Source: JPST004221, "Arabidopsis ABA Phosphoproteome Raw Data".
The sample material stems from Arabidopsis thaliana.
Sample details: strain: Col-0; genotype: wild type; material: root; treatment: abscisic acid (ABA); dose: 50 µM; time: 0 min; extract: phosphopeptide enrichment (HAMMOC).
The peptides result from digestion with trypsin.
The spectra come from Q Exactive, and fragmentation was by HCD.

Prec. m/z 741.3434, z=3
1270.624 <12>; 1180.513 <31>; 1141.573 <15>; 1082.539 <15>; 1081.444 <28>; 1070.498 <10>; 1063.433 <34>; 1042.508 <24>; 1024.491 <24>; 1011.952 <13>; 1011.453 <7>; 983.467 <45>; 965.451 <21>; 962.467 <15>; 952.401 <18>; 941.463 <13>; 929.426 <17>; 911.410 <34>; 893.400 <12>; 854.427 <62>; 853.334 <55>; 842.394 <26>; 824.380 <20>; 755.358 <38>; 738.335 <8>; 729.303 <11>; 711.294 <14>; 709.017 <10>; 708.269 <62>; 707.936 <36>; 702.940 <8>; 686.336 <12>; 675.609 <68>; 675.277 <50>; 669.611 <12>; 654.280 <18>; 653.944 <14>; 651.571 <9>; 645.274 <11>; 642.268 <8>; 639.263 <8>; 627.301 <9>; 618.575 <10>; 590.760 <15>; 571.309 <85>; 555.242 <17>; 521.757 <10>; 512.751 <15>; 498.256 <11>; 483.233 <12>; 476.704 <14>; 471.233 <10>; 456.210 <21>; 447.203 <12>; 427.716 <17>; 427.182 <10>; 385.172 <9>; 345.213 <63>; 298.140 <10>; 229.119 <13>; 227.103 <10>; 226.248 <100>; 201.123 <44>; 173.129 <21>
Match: ISPAEEQSSLVEVS(+79.97)DPEPTK
Confidence: very high
Not ruled out: n/a
Intensity explained: 61%
Observed mass: 2221.008 Da
Peak identities: 173.13: a2+, 201.12: b2+, 227.10: internal PE, 229.12: y4-NH3++, 298.14: internal PAE, 345.21: y3+, 385.17: internal SPAE, 427.18: internal PAEE, 427.72: y8-H3PO4++, 476.70: y8++, 498.26: b5+, 555.24: internal PAEEQ, 571.31: y5+, 590.76: y10++, 627.30: b6+, 686.34: y6+, 738.34: b7-NH3+, 755.36: b7+, 824.38: b8-H2O+, 842.39: b8+, 853.33: y7+, 854.43: y8-H3PO4+, 911.41: b9-H2O+, 929.43: b9+, 952.40: y8+, 962.47: y18-H3PO4++, 983.47: y9-H3PO4+, 1011.45: y18++, 1011.95: y18++ M+1, 1024.49: b10-H2O+, 1042.51: b10+, 1063.43: y9-H2O+, 1081.44: y9+, 1082.54: y10-H3PO4+, 1141.57: b11+, 1180.51: y10+, 1270.62: b12+